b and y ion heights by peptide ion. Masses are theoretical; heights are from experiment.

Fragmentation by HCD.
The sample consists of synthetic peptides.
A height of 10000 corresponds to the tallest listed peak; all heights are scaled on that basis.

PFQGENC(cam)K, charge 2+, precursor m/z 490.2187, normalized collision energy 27
  735.309 : 10000 "y6"
  882.377 : 8799 "y7"
  607.250 : 7598 "y5"
  245.128 : 5400 "b2"
  373.187 : 2200 "b3"
  147.113 : 1300 "y1"
  421.186 : 1300 "y3"
  441.692 : 1100 "y7++"
  307.143 : 800 "y2"
  550.229 : 300 "y4"
  673.294 : 300 "b6"

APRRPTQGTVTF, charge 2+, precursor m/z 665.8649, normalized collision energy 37
  267.134 : 10000 "y2"
  483.267 : 4722 "b9++"
  166.086 : 4443 "y1"
  583.325 : 4167 "b11++"
  532.802 : 2222 "b10++"
  481.299 : 1945 "b4"
  1006.532 : 1666 "y9"
  404.233 : 1389 "b7++"
  325.198 : 1111 "b3"
  340.204 : 1111 "b6++"
  630.346 : 1111 "y11++"
  581.820 : 833 "y10++"
  169.097 : 555 "b2"
  366.202 : 555 "y3"
  432.744 : 555 "b8++"
  850.430 : 555 "y8"

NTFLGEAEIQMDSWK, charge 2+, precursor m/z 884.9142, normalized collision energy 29
  1293.578 : 10000 "y11"
  363.166 : 5298 "b3"
  216.098 : 3899 "b2"
  1406.662 : 3701 "y12"
  1107.514 : 3601 "y9"
  1036.477 : 2300 "y8"
  794.350 : 2200 "y6"
  907.434 : 2100 "y7"
  1236.557 : 1600 "y10"
  666.292 : 1500 "y5"
  476.250 : 1200 "b4"
  535.251 : 1000 "y4"
  420.224 : 900 "y3"
  1553.730 : 900 "y13"
  862.394 : 600 "b8"
  147.113 : 500 "y1"
  703.835 : 400 "y12++"
  733.352 : 400 "b7"
  333.192 : 200 "y2"
  662.314 : 200 "b6"

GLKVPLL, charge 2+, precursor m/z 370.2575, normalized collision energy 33
  398.276 : 10000 "b4"
  132.102 : 5000 "y1"
  495.329 : 2600 "b5"
  342.239 : 2300 "y3"
  299.208 : 1700 "b3"
  245.186 : 900 "y2"
  608.413 : 600 "b6"
  171.113 : 500 "b2"
  569.402 : 400 "y5"

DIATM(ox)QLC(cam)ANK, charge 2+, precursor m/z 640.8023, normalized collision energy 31
  229.118 : 10000 "b2"
  492.223 : 6602 "y4"
  981.449 : 5200 "y8"
  1052.486 : 5200 "y9"
  880.402 : 4500 "y7"
  147.113 : 3999 "y1"
  733.366 : 3799 "y6"
  605.308 : 3401 "y5"
  300.155 : 3201 "b3"
  261.156 : 3101 "y2"
  332.193 : 2100 "y3"
  440.704 : 1100 "y7++"
  491.228 : 1100 "y8++"

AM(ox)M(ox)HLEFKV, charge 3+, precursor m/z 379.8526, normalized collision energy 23
  533.757 : 10000 "y8++"
  460.239 : 8701 "y7++"
  118.086 : 3101 "y1"
  393.250 : 2900 "y3"
  503.174 : 2500 "b4"
  522.292 : 2400 "y4"
  246.181 : 1600 "y2"
  635.376 : 1600 "y5"
  318.192 : 1400 "y5++"
  745.301 : 1200 "b6"
  219.080 : 1100 "b2"
  772.435 : 1100 "y6"
  386.721 : 1000 "y6++"
  252.091 : 900 "b4++"
  373.154 : 900 "b6++"
  892.369 : 900 "b7"
  308.633 : 500 "b5++"
  616.258 : 300 "b5"
  366.115 : 200 "b3"
  446.688 : 200 "b7++"

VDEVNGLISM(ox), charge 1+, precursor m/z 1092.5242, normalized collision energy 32
  253.085 : 10000 "y2"
  344.145 : 9902 "b3"
  366.169 : 3701 "y3"
  727.362 : 3701 "b7"
  614.278 : 3101 "b6"
  166.053 : 2900 "y1"
  215.103 : 2700 "b2"
  443.214 : 2400 "b4"
  650.318 : 1000 "y6"
  479.253 : 900 "y4"

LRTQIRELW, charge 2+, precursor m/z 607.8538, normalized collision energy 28
  945.515 : 10000 "y7"
  505.809 : 8765 "b8++"
  449.267 : 8145 "b7++"
  205.097 : 7114 "y1"
  270.192 : 3093 "b2"
  384.746 : 2681 "b6++"
  612.383 : 1649 "b5"
  318.181 : 1547 "y2"
  603.325 : 1547 "y4"
  499.299 : 1340 "b4"
  844.468 : 1237 "y6"
  551.312 : 1134 "y8++"
  716.409 : 1031 "y5"